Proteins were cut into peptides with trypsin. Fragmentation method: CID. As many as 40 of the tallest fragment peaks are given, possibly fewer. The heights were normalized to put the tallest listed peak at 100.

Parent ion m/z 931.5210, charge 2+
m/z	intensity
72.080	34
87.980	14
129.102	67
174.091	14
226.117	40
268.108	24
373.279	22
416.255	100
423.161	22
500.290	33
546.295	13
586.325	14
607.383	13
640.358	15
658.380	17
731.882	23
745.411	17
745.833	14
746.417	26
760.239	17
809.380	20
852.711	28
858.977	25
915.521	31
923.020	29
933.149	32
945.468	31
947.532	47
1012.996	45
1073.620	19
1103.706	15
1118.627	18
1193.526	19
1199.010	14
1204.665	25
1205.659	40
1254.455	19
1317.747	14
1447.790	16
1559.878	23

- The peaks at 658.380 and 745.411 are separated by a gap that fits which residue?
  A difference of 87.031 is observed; it matches serine (S), residue mass 87.032.

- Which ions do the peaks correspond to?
  373.279 = y3 | 607.383 = y5 | 947.532 = y8 | 1204.665 = y11 | 1317.747 = y12 | 1559.878 = y14 | 416.255 = b4 | 658.380 = b6 | 745.411 = b7 | 915.521 = b9 | 129.102 = y1-H2O | 923.020 = prec-NH3^2

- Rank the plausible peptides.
  SSKLEISGLPENAYLLK (prob. 99%)

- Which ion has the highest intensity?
  m/z 416.255 represents b4, namely the first 4 residues (SSKL), charge 1+.

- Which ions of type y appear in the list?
  y3, y5, y8, y11, y12 and y14.

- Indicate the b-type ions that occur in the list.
  b4, b6, b7 and b9.